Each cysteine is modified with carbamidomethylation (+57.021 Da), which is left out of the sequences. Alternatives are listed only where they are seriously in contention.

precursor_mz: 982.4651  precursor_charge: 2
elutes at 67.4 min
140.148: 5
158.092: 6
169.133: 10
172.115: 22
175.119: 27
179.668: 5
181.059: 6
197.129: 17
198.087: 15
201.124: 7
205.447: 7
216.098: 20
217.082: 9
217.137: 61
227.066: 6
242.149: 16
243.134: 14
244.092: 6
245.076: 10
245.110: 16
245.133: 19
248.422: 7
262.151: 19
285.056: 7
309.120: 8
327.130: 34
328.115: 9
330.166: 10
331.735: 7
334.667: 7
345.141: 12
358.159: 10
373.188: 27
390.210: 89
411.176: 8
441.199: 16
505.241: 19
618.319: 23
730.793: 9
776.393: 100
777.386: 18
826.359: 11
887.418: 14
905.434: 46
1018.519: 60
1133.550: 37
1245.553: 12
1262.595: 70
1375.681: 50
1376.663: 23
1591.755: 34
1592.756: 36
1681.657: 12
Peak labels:
y1-NH3	158.092
y1	175.119
internal QS-H2O	198.087
internal QS	216.098
internal SE	217.082
a2	217.137
internal ED-H2O	227.066
internal IQ	242.149
internal EI	243.134
internal DQ	244.092
internal ED	245.076
b2	245.133
y2	262.151
internal QSE-H2O	327.130
internal SEI	330.166
internal QSE	345.141
internal IED	358.159
b3	373.188
y3	390.210
y4	505.241
y5	618.319
y7	776.393
y8-H2O	887.418
y8	905.434
y9	1018.519
y10	1133.550
b11	1245.553
y11	1262.595
y12	1375.681
y14	1591.755
y14 isotope	1592.756
Proposed sequence: MIQSEIEDLEGTLDQSR, very strong
Chemical formula: C80H134N22O33S; Mass error: -2.4 ppm; Matched intensity: 79%; Bond coverage: 14 of 16; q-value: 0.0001; Protein's organism: Madurella mycetomatis; Neutral mass: 1962.916 Da; Residues the ladder does not order: M1-I2, S4-E5

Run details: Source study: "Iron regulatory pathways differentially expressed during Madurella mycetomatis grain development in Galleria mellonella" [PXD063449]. Sample origin: Madurella mycetomatis. Experimental condition: strain: MM55; material: mycelia; treatment: iron limitation; time: 7 days; medium: iron-deplete yeast nitrogen base with glucose and glutamine, pH 6.5; extract: SDS lysate, FASP tryptic digest. The digesting enzyme was trypsin. The peptide ions were fragmented by HCD; the mass spectrometer was Q Exactive.